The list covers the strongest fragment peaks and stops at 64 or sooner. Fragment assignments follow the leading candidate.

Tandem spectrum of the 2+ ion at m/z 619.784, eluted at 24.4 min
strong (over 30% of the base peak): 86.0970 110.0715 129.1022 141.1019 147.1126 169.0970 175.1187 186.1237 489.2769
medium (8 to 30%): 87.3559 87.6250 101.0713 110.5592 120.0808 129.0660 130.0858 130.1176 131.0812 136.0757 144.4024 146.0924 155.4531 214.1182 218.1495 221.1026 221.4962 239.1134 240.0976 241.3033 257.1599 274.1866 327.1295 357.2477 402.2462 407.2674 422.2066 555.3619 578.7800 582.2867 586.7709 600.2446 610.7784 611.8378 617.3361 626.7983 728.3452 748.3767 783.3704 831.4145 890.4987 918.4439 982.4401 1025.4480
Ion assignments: 101.0713 = a1, 175.1187 = y1, 239.1134 = b2-18, 240.0976 = b2-17, 257.1599 = y2-17, 274.1866 = y2, 327.1295 = b3-17, 402.2462 = y3, 489.2769 = y4, 610.7784 = prec-18^2, 617.3361 = y5, 748.3767 = y6, 831.4145 = y7-64, 918.4439 = y8-64, 982.4401 = y8
Peptide: QQSM[Oxidation]MQSQVR
Estimated probability: 0.98
Other possibilities: none in contention
Mods: oxidation on M4
Formula: C47H83N17O18S2
Theoretical neutral mass: 1237.5543 Da
Matched intensity: 29%
Bonds covered: 7 of 9
Organism: Sparus aurata

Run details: Taxonomy: Sparus aurata. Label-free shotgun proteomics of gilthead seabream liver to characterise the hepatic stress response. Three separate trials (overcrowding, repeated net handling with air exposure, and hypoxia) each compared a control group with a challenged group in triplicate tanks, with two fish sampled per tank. Digestion of the proteins employed trypsin. For these measurements the instrument was Q Exactive.